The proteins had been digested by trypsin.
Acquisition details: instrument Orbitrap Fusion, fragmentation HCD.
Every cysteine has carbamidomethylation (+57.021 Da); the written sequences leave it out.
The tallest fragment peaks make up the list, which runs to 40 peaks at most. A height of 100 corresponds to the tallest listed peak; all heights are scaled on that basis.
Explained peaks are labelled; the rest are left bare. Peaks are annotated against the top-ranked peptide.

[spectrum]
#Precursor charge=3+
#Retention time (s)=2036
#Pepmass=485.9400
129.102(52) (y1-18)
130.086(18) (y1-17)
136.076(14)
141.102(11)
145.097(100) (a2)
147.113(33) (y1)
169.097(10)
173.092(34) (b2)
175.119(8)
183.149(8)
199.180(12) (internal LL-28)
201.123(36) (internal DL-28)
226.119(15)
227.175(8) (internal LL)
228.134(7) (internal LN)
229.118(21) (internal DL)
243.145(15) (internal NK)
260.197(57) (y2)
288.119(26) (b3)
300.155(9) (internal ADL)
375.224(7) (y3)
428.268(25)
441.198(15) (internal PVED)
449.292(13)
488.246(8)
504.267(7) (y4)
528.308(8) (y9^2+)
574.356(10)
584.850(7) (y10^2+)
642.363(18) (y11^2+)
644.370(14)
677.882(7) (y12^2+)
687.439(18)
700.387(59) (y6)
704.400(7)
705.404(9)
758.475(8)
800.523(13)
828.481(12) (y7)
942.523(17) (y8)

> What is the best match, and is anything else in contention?
- TADLLNKPVEDLK (almost certain)

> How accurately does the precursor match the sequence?
The calculated value is m/z 485.9400, and the resulting error is +0.1 ppm.

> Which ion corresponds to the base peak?
The signal at m/z 145.097 corresponds to a2, namely the first 2 residues (TA), charge 1+, minus CO.

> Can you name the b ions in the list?
b2 and b3.

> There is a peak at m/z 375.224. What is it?
m/z 375.224 is y3: the last 3 residues (DLK), charge 1+.